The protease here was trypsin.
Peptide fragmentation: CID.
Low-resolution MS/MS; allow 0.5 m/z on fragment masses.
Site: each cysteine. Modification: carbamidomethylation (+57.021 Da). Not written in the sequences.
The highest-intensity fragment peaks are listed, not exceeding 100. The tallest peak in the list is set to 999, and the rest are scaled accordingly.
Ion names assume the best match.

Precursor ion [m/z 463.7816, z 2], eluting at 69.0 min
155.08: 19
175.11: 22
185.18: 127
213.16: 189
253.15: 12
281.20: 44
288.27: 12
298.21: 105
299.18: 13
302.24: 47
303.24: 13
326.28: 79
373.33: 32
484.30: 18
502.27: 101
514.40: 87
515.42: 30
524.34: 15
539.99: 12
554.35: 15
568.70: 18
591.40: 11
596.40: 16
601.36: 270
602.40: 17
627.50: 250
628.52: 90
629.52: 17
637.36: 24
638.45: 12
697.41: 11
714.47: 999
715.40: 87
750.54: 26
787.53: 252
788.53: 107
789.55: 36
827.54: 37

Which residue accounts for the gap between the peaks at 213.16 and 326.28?
A gap of 113.12 fits leucine or isoleucine (L/I), residue mass 113.08.

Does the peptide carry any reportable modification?
No, none.

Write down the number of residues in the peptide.
It has 8 residues.

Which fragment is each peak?
185.18 (a2), 213.16 (b2), 298.21 (a3), 326.28 (b3), 373.33 (y3), 502.27 (y4), 554.35 (b5), 601.36 (y5), 602.40 (y5 M+1), 714.47 (y6), 715.40 (y6 M+1), 827.54 (y7)

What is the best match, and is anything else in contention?
VLLVEPEK
Reliability: confident, 99%

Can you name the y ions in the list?
y3, y4, y5, y6 and y7.

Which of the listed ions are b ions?
b2, b3 and b5.